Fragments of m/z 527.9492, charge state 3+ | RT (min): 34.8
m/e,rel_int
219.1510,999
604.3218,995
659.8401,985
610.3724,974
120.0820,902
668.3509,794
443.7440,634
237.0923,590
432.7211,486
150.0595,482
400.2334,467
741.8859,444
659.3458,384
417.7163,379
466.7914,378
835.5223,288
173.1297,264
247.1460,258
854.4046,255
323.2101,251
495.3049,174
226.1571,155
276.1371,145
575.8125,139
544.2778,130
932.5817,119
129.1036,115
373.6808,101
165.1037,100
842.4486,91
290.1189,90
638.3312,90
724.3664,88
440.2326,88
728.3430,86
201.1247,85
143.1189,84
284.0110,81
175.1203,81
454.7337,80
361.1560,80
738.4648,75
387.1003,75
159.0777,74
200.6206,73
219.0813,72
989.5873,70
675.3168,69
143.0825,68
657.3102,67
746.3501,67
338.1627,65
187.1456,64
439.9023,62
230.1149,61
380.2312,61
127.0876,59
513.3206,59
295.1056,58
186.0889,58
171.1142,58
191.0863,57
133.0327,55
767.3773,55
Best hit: VFQ[+0.9840]GC[+57.0215]GPPKPLPAGR 99%
Modified residues: deamidation on Q3 and carbamidomethylation on C5; Formula: C71H112N20O19S; Calculated monoisotopic mass: 1580.8133 Da; Precursor error: +7.9 ppm; Bond coverage: 10 of 14; Protein: Glypican-4 (GPC4, O75487); Location: 337-351; Species: Homo sapiens; Observed mass: 1580.826 Da
Interpreted peaks:
mz,ion
120.0820,imm F
175.1203,y1
200.6206,y4^2
219.1510,a2
226.1571,int. PK
247.1460,b2
323.2101,int. PPK
380.2312,int. GPPK
400.2334,y4
466.7914,y9^2
495.3049,y10^2
513.3206,y5
610.3724,y6
659.8401,y13-NH3^2
668.3509,y13^2
738.4648,y7
741.8859,y14^2
835.5223,y8
932.5817,y9

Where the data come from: The material is from Homo sapiens. Proteins were cut into peptides with trypsin. Ion dissociation was performed by HCD.